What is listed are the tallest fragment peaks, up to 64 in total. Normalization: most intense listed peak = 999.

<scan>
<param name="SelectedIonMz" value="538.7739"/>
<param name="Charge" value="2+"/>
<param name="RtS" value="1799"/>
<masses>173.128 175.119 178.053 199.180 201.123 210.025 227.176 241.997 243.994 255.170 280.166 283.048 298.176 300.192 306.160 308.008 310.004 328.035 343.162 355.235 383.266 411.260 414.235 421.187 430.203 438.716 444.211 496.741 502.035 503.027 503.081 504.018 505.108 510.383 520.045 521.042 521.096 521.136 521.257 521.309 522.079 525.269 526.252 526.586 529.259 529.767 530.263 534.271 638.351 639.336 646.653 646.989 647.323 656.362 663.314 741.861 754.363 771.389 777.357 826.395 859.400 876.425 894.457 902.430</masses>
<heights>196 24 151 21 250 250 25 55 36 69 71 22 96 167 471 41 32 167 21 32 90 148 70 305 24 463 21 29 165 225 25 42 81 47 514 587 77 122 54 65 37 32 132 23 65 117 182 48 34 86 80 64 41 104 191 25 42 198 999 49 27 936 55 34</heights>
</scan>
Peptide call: SLVNELDMR - 99%
Mods: none
Elemental formula: C44H77N13O16S
Calculated mass: 1075.5332 Da
Precursor error: +0.0 ppm
Cleavages seen: 7 of 8
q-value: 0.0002
Observed mass: 1075.533 Da
Residues the ladder does not order: S1-L2
What each peak is: 175.119 y1, 306.160 y2, 421.187 y3, 534.271 y4, 663.314 y5, 777.357 y6, 876.425 y7, 438.716 y7++, 201.123 b2, 300.192 b3, 414.235 b4, 656.362 b6, 771.389 b7, 902.430 b8, 859.400 y7-NH3, 430.203 y7-NH3++, 525.269 b5-H2O, 526.252 b5-NH3, 638.351 b6-H2O, 639.336 b6-NH3, 754.363 b7-NH3, 173.128 a2, 529.767 precursor-H2O++, 530.263 precursor-NH3++, 343.162 internal-VNE

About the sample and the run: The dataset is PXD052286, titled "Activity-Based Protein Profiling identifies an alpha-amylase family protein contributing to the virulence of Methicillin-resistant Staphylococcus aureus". This one is from Staphylococcus aureus. The sample: strain: USA300 JE2; material: cells; medium: tryptic soy agar with 100 mM MgCl2; time: 24 h growth; extract: streptavidin enrichment of probe-labelled proteins. The digestion used trypsin. Tandem mass spectra were obtained on LTQ Orbitrap by means of CID fragmentation.